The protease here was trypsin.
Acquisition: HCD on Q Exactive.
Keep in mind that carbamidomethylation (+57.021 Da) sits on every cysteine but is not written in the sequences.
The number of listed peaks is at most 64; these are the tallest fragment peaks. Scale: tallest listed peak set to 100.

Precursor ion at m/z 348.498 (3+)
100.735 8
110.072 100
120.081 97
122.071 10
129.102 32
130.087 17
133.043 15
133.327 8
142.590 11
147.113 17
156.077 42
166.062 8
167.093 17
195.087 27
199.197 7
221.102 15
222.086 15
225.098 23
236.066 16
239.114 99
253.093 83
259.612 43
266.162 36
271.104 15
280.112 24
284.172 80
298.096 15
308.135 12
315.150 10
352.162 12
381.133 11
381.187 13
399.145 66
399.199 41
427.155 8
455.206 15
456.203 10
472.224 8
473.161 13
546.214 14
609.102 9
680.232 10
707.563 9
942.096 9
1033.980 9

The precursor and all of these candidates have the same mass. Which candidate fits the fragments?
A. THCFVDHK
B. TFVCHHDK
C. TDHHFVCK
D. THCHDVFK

Pick A, THCFVDHK. Matches among the b and y ions: 7 for A, 2 for B, 1 for C and 3 for D.

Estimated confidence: confident
Identified fragments: 147.11 y1, 284.17 y2, 142.59 y2^2+, 399.20 y3, 239.11 b2, 399.15 b3, 546.21 b4, 129.10 y1-H2O, 130.09 y1-NH3, 266.16 y2-H2O, 381.19 y3-H2O, 221.10 b2-H2O, 381.13 b3-H2O, 225.10 int DH-CO, 253.09 int DH, 298.10 int HC, 352.16 int VDH, 110.07 immonium H, 120.08 immonium F, 133.04 immonium C(cam)